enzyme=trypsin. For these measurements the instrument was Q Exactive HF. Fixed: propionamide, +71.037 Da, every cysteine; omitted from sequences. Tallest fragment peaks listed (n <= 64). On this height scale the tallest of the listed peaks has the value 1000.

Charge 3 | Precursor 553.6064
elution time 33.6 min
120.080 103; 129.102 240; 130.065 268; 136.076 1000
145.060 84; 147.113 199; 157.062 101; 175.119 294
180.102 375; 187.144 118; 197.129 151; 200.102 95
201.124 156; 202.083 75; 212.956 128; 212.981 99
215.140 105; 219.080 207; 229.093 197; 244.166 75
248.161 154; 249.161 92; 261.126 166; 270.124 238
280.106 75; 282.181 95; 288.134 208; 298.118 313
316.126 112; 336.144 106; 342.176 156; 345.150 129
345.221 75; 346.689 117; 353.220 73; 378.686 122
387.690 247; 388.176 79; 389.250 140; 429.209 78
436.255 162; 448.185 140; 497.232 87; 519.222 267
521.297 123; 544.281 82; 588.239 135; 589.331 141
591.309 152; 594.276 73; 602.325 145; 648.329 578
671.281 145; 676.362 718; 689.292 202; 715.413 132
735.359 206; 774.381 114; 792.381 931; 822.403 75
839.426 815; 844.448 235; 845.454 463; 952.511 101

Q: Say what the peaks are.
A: y1-H2O at 129.102 | immonium Y at 136.076 | y1 at 147.113 | b2 at 219.080 | y2 at 248.161 | int(SNN) at 316.126 | int(NNI) at 342.176 | int(SNNI) at 429.209 | b4 at 448.185 | b5 at 519.222 | b6-H2O at 588.239 | y5 at 589.331 | y6 at 676.362 | b7-H2O at 689.292 | y7-NH3 at 822.403 | y7 at 839.426 | y8 at 952.511

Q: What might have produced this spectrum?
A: M(+15.99)ATQASTLYSNNITK [99%]
Further peaks fit a co-eluting peptide: EWGSGSDTLR/2 at m/z 554.25, with y1 at 175.119 | y3 at 389.250 | y5 at 591.309 | y6 at 648.329 | y7 at 735.359 | y8 at 792.381